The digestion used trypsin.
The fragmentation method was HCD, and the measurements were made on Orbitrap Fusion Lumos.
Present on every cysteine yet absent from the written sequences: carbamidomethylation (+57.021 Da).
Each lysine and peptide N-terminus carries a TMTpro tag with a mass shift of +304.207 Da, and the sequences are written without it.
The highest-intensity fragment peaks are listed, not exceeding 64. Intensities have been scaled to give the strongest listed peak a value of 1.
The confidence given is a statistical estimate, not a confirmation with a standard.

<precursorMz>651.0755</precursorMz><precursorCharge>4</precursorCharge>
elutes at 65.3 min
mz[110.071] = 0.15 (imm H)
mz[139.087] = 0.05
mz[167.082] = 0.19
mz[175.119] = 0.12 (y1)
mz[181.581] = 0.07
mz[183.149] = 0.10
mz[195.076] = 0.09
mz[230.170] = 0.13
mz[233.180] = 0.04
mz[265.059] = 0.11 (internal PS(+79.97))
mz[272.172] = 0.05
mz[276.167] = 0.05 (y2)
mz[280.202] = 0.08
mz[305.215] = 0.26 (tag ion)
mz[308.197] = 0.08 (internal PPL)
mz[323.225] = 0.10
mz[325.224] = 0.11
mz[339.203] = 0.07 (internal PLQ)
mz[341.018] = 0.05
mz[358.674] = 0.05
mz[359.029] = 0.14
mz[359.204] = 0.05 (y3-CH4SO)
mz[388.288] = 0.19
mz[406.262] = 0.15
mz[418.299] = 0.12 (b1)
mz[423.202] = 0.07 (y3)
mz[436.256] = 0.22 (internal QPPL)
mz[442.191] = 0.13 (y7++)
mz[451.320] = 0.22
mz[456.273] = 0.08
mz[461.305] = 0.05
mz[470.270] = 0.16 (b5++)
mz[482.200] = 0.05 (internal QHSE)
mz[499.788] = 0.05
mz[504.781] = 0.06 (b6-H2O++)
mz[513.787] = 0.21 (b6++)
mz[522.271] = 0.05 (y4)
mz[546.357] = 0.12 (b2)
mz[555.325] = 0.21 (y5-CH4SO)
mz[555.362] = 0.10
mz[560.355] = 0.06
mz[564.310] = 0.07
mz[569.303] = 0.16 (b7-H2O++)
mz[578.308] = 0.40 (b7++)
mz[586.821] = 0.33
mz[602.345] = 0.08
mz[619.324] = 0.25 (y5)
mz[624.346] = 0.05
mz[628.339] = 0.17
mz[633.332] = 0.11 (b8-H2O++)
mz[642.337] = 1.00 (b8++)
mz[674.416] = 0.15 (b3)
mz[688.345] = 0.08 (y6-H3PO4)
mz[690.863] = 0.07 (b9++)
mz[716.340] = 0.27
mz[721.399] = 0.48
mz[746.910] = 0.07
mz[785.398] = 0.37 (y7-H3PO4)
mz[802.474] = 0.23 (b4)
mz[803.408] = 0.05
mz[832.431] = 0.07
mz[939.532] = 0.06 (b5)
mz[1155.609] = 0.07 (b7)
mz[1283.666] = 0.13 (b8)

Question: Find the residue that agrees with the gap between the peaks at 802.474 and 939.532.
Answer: Measured gap 137.058 versus residue mass 137.059: a match to histidine (H).

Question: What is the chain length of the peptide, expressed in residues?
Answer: 19 amino acid residues.

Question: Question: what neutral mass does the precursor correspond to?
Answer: With 1.00728 as the proton mass, (m/z − 1.00728) × 4 = 2600.273 Da.

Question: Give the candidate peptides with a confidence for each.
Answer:
- LQQQHSEQPPLQPS(+79.97)PVM(+15.99)TR	almost certain

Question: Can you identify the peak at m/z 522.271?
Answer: The m/z 522.271 peak is y4, meaning the last 4 residues (VMTR), charge 1+.